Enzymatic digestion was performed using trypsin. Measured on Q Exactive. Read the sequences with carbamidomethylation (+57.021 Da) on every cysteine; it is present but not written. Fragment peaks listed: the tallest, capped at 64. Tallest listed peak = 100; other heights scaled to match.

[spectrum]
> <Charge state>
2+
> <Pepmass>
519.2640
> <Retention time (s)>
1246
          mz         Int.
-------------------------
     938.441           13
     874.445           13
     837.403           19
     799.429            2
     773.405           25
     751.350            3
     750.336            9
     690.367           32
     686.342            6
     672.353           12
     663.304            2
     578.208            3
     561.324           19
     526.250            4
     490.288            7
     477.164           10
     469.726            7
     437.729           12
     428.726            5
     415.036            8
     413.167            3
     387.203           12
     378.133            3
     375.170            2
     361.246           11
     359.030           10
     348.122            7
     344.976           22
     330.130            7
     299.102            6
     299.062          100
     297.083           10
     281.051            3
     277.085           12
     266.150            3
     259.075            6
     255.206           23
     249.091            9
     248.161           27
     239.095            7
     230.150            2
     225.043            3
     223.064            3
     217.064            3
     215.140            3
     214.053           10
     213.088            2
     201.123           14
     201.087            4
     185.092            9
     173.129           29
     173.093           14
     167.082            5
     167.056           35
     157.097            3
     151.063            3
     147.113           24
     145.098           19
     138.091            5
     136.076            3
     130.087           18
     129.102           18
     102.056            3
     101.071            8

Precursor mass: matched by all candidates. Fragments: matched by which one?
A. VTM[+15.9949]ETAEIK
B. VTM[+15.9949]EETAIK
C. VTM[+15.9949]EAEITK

C, which is VTM[+15.9949]EAEITK. Ion types: b and y; matched: 7 for A, 7 for B and 10 for C.

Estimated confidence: 99%
Annotated peaks: y6 690.367; a2 173.129; y2 248.161; y7-CH4SO 773.405; y1 147.113; y5 561.324; y7 837.403; y1-H2O 129.102; y1-NH3 130.087; b2 201.123; y8 938.441; y8-CH4SO++ 437.729; y6-H2O 672.353; y3 361.246; M[+15.9949]EAE internal 477.164; EAE internal 330.130; y8++ 469.726; M[+15.9949]EA internal 348.122; y4 490.288; imm. E 102.056; TM[+15.9949]E internal 378.133; y2-H2O 230.150